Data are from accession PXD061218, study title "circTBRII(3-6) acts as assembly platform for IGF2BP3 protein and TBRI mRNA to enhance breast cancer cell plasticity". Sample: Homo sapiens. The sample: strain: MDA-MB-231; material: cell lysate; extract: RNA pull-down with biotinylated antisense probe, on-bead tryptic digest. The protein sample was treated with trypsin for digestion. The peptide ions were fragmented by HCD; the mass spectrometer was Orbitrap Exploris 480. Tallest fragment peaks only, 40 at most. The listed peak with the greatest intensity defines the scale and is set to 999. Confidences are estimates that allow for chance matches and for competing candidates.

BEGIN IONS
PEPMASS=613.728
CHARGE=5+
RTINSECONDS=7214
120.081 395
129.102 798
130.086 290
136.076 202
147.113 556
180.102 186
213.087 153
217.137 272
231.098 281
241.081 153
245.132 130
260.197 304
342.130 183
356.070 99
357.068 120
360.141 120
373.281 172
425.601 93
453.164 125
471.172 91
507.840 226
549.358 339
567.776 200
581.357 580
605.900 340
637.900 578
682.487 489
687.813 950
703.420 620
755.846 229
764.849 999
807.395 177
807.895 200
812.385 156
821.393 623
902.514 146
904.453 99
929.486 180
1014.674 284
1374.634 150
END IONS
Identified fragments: y1 +K (147.113), y2 +L (260.197), y3 +L (373.281), y6 +PLV (682.487), y9 +GFK (1014.674), y9 2+ (507.840), y10 2+ +M(ox) (581.357), y11 2+ +L (637.900), y11 3+ (425.601), y12 2+ +M (703.420), b3 +EET (360.141), y1-H2O (129.102), y1-NH3 (130.086), y10-CH4SO 2+ (549.358), y11-CH4SO 2+ (605.900), b2-H2O (241.081), b3-H2O (342.130), b4-H2O (471.172), b11-H2O 2+ (687.813), b13-H2O 2+ (764.849), b14-H2O 2+ (821.393), a2 (231.098), internal DP (213.087), internal LM-CO (217.137), internal LM (245.132), F immonium (120.081)
Peptide call: EETEELKRFDDPGLMLM(ox)GFKPLVLLK (0.90)
Modified residues: oxidation on M17
Monoisotopic mass: 3063.6025 Da
Cleavages seen: 9 of 25
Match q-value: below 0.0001
Protein's organism: Homo sapiens
Measured neutral mass: 3063.604 Da
Order not fixed by the main ion series: E1-T3, E4-L14, G18-K20, P21-V23